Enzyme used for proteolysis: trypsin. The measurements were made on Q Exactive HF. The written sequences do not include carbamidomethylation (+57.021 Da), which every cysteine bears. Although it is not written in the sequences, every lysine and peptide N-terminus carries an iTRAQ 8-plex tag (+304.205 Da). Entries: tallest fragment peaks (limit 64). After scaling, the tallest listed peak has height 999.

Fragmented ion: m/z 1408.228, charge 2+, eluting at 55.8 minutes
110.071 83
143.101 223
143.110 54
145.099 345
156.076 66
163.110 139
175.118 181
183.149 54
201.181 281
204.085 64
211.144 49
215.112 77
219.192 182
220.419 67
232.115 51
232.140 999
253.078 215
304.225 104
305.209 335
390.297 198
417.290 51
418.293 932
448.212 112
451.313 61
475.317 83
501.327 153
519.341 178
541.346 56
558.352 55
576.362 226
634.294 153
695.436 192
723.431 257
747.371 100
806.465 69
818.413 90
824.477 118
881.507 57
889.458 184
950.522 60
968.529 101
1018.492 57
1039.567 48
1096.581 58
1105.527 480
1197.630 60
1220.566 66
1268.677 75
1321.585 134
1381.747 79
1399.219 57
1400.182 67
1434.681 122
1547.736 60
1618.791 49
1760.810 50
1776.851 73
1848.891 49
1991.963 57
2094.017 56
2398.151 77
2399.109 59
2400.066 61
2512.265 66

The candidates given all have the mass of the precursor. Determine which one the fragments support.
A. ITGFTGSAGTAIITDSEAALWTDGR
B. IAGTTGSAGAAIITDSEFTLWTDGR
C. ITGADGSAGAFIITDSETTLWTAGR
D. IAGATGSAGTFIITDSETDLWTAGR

A, namely ITGFTGSAGTAIITDSEAALWTDGR. Counting the matched b and y ions gives 28 for A, 7 for B, 6 for C and 5 for D.

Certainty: near certain, 99%
Interpreted peaks: 175.118 is y1, 215.112 is y2-17, 232.140 is y2, 305.209 is tag ion, 390.297 is a1, 418.293 is b1, 448.212 is y4, 501.327 is b2-18, 519.341 is b2, 558.352 is b3-18, 576.362 is b3, 634.294 is y5, 695.436 is a4, 723.431 is b4, 747.371 is y6, 806.465 is b5-18, 818.413 is y7, 824.477 is b5, 881.507 is b6, 889.458 is y8, 950.522 is b7-18, 968.529 is b7, 1018.492 is y9, 1039.567 is b8, 1096.581 is b9, 1105.527 is y10, 1197.630 is b10, 1220.566 is y11, 1268.677 is b11, 1321.585 is y12, 1381.747 is b12, 1399.219 is precursor-18(2+), 1434.681 is y13, 1618.791 is y15, 1776.851 is y17, 1991.963 is y20, 2398.151 is y24